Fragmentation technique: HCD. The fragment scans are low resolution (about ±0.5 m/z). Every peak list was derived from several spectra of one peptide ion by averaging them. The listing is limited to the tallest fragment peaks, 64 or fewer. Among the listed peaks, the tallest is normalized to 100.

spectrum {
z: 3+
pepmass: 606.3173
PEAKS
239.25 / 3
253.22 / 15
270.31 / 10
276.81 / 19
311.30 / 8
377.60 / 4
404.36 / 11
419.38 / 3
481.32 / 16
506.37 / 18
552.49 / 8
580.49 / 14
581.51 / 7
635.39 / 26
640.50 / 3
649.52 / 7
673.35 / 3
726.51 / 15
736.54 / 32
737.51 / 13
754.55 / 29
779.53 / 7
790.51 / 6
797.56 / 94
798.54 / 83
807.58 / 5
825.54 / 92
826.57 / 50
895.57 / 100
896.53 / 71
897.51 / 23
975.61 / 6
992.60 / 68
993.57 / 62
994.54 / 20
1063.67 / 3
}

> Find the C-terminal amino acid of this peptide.
Arginine [R].

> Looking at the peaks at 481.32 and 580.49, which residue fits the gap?
Gap 99.17: valine (V), residue mass 99.07.

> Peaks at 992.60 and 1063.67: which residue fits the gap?
The gap equals 71.07 and corresponds to alanine (A), which has a residue mass of 71.04.

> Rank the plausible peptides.
1) LRPGGVSSAPPYESMLR (confidence 0.99)

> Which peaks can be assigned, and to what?
419.38 (y3); 506.37 (y4); 635.39 (y5); 895.57 (y7); 992.60 (y8); 1063.67 (y9); 270.31 (b2); 481.32 (b5); 580.49 (b6); 754.55 (b8); 825.54 (b9); 975.61 (y8-NH3); 253.22 (b2-NH3); 649.52 (b7-H2O); 736.54 (b8-H2O); 807.58 (b9-H2O); 404.36 (b9-H2O^2); 552.49 (a6); 581.51 (b6 13C); 737.51 (b8-H2O 13C); 826.57 (b9 13C); 896.53 (y7 13C)

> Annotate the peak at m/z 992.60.
m/z: 992.60 | Ion: y8 | Description: the last 8 residues (PPYESMLR), charge 1+

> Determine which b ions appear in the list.
b2, b5, b6, b8 and b9.